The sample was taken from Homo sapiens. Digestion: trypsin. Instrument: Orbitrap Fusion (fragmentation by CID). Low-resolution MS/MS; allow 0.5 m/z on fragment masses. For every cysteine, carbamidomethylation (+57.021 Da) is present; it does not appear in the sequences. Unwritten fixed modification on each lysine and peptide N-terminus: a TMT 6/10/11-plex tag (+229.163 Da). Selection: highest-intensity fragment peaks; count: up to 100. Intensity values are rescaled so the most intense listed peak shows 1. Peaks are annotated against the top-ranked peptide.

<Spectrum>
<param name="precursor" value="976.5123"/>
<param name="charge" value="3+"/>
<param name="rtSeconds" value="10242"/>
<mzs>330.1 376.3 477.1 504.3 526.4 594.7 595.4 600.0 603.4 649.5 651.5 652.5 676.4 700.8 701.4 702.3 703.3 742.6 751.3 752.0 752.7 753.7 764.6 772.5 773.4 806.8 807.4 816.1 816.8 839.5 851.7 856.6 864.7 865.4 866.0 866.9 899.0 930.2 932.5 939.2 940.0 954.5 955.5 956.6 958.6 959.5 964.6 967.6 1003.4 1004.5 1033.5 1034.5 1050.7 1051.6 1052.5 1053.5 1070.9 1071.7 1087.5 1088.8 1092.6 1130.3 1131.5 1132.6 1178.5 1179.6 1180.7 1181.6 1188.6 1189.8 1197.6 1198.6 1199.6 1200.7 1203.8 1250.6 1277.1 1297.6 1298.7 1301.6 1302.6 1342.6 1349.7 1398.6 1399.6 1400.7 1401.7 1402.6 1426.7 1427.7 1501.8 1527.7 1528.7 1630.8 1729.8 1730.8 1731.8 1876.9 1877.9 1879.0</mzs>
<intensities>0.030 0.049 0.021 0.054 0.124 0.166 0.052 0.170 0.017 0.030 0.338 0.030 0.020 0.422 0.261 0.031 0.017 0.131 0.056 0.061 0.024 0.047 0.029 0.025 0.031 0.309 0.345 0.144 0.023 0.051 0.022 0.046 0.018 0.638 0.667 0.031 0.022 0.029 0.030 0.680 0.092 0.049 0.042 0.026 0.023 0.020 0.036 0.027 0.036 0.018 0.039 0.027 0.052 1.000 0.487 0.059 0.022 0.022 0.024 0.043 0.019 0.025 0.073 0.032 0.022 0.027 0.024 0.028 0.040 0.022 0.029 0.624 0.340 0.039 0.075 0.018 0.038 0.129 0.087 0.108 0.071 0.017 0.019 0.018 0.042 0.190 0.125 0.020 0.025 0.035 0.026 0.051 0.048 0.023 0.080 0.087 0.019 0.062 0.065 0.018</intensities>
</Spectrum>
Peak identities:
mz,ion
1051.6,y7
939.2,b16(2+)
865.4,b15(2+)
1198.6,y8
1052.5,y7 isotope
700.8,b12(2+)
1199.6,y8 isotope
651.5,y3 or b11(2+)
806.8,b14-18(2+)
701.4,b5
1400.7,b12
600.0,y8(2+)
594.7,b10(2+)
816.1,b14(2+)
742.6,b13-18(2+)
1297.6,y9
1401.7,b12 isotope
526.4,y7(2+)
1301.6,b11
1730.8,b15 isotope
1298.7,y9 isotope
1729.8,b15
1131.5,b9
1302.6,b11 isotope
1877.9,b16 isotope
1876.9,b16
504.3,y2
1527.7,y11
839.5,y5
376.3,y1
954.5,y6
1528.7,y11 isotope
1188.6,b10
1033.5,y7-18
1003.4,b8
1132.6,b9 isotope
702.3,b5 isotope
932.5,b7
764.6,y11(2+)
1181.6,y8-17
1501.8,b13
1426.7,y10
772.5,b6
1630.8,b14
899.0,y14(2+)
1189.8,b10 isotope
1178.5,y19(2+)
1004.5,b8 isotope
Best match: LTAGEACAQGLVTEVFPDSTFQK (near certain, 99%)
Monoisotopic mass: 2926.5152 Da | Intensity explained: 75% | Protein: Enoyl-CoA delta isomerase 2 (ECI2, O75521) | Protein positions: 306-328 | Taxon: Homo sapiens | Measured neutral mass: 2926.515 Da | Stretches of unproven order: L1-G4, S19-F21